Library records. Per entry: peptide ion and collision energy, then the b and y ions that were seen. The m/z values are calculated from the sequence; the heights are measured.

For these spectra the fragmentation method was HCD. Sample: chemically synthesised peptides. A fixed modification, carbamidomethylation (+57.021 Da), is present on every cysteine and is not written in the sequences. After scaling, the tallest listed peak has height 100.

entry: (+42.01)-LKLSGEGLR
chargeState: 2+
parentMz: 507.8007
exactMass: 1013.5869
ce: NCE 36
moz: [175.119,284.197,345.224,397.281,430.253,474.267,484.313,531.289,618.321,731.405,859.500]
I: [8,4,12,13,26,2,2,18,100,85,10]
annotation: ["y1","b2","y3","b3","y8(2+)","y4","b4","y5","y6","y7","y8"]

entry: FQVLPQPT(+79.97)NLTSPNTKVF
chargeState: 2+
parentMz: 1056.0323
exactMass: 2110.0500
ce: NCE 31
moz: [276.134,375.203,393.250,488.287,699.837,705.393,713.398,792.425,812.393,868.935,893.473,1006.557,1120.600,1398.667,1623.778]
I: [100,89,4,17,3,15,3,8,14,3,6,3,7,12,21]
annotation: ["b2","b3","y3","b4","y12(2+)","y6","b6","y7","y14(2+)","y15(2+)","y8","y9","y10","y12","y14"]

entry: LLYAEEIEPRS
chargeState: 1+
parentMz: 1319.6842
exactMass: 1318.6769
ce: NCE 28
moz: [359.204,390.239,461.276,488.246,590.318,601.330,719.361,730.373,832.445,961.488,1093.516,1214.642]
I: [100,3,2,3,3,17,13,20,6,8,4,11]
annotation: ["y3","b3","b4","y4","b5","y5","b6","y6","b7","b8","y9","b10"]

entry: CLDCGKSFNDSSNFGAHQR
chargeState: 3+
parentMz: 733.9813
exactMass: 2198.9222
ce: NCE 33
moz: [175.119,220.622,256.140,274.122,284.651,303.178,358.185,389.149,415.207,440.236,458.723,502.239,511.274,541.723,549.180,559.752,568.295,599.237,606.201,616.774,642.753,715.363,797.871,816.825,821.328,826.382,829.406,880.854,906.398,916.438,963.911,968.396,1003.470,1020.453,1082.439,1118.497,1197.466,1232.540,1379.609,1466.641]
I: [19,10,2,31,11,23,16,38,8,30,6,10,18,2,5,2,100,12,4,2,4,52,7,2,5,15,43,2,19,39,44,7,29,5,4,13,8,10,2,8]
annotation: ["y1","y3(2+)","y4(2+)","b2","y5(2+)","y2","y6(2+)","b3","y7(2+)","y3","y8(2+)","y9(2+)","y4","b9(2+)","b4","y10(2+)","y5","b10(2+)","b5","y11(2+)","b11(2+)","y6","y14(2+)","b14(2+)","b7","y15(2+)","y7","b16(2+)","y16(2+)","y8","y17(2+)","b8","y9","y18(2+)","b9","y10","b10","y11","y12","y13"]

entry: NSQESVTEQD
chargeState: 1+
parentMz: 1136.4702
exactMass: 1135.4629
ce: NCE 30
moz: [262.103,330.141,459.183,492.194,546.215,645.284,746.332]
I: [76,58,100,23,46,21,27]
annotation: ["y2","b3","b4","y4","b5","b6","b7"]

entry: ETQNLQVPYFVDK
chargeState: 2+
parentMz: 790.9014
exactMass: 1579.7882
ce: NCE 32
moz: [147.113,231.098,262.140,359.156,361.208,473.199,508.277,586.283,671.340,714.342,768.393,813.410,867.461,995.520,1108.604,1222.647]
I: [5,2,17,4,15,5,19,8,5,2,100,1,29,14,10,8]
annotation: ["y1","b2","y2","b3","y3","b4","y4","b5","y5","b6","y6","b7","y7","y8","y9","y10"]

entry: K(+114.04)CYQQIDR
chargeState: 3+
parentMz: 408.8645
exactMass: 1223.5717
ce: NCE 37
moz: [175.119,290.146,403.176,403.230,531.289,566.239,659.347]
I: [100,43,22,47,33,16,8]
annotation: ["y1","y2","b2","y3","y4","b3","y5"]

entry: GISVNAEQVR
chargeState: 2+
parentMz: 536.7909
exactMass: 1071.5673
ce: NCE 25
moz: [171.113,175.119,258.145,274.187,357.213,358.688,402.246,408.222,451.738,471.256,531.289,542.293,602.326,716.369,815.437,898.463,902.469]
I: [24,7,17,5,3,7,9,7,16,2,23,2,29,100,20,1,68]
annotation: ["b2","y1","b3","y2","b4","y6(2+)","y3","y7(2+)","y8(2+)","b5","y4","b6","y5","y6","y7","b9","y8"]

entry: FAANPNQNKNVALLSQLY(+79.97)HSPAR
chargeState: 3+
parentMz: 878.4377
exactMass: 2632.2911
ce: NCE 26
moz: [175.119,219.113,290.150,343.209,404.193,405.668,430.241,462.210,501.246,526.240,550.268,567.300,569.756,599.802,615.289,626.298,635.320,682.840,691.862,718.358,743.347,748.404,767.893,791.920,810.329,824.914,855.950,857.390,888.961,912.492,923.414,945.983,1010.012,1051.472,1102.536,1115.560,1138.504,1146.052,1172.582,1198.596,1208.100,1230.097,1251.588,1269.633,1364.672,1382.718,1435.709,1495.802]
I: [5,26,17,12,33,2,13,4,2,7,4,12,19,5,3,16,9,11,10,10,4,10,2,4,25,6,4,5,5,4,19,10,4,4,5,100,30,5,7,3,8,4,12,3,4,4,4,2]
annotation: ["y1","b2","b3","y3","b4","y6(2+)","y4","y7(2+)","b5","y8(2+)","b10(2+)","y5","y9(2+)","b11(2+)","b6","y10(2+)","b12(2+)","y11(2+)","b13(2+)","y12(2+)","b7","b14(2+)","y13(2+)","b15(2+)","y6","y14(2+)","b16(2+)","b8","y15(2+)","b17(2+)","y7","y16(2+)","y17(2+)","y8","b19(2+)","y19(2+)","y9","b20(2+)","y20(2+)","b11","y21(2+)","b22(2+)","y10","b12","y11","b13","y12","b14"]